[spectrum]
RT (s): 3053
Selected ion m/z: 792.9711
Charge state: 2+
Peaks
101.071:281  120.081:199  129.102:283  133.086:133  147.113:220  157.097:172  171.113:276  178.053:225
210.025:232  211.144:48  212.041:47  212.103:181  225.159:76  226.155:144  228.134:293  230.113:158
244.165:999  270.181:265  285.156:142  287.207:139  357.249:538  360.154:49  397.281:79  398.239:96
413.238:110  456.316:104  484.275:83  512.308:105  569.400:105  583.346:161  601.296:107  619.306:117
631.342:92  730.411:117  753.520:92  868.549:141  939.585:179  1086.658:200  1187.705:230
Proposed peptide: LGVQTFADALLVLPK
Posterior probability: 0.99
Formula: C75H125N17O20; Precursor mass error: -0.7 ppm; Bonds covered: 12 of 14; Precursor neutral mass: 1583.928 Da
Labelled peaks: [(147.113, "y1"), (244.165, "y2"), (357.249, "y3"), (456.316, "y4"), (569.400, "y5"), (753.520, "y7"), (868.549, "y8"), (939.585, "y9"), (1086.658, "y10"), (1187.705, "y11"), (171.113, "b2"), (270.181, "b3"), (398.239, "b4"), (129.102, "y1-H2O"), (226.155, "y2-H2O"), (157.097, "internal-GV"), (211.144, "internal-LP"), (212.103, "internal-QT-H2O"), (228.134, "internal-VQ"), (230.113, "internal-QT"), (285.156, "internal-GVQ"), (397.281, "internal-ALLV"), (413.238, "internal-DALL"), (101.071, "Imm-Q"), (120.081, "Imm-F")]

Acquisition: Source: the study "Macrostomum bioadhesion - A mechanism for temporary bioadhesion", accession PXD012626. Source species: Macrostomum lignano. Experimental condition: strain: DV1; material: adhesive footprints. Peptides were produced with trypsin as the protease. Fragmentation was carried out by HCD, with Q Exactive as the instrument.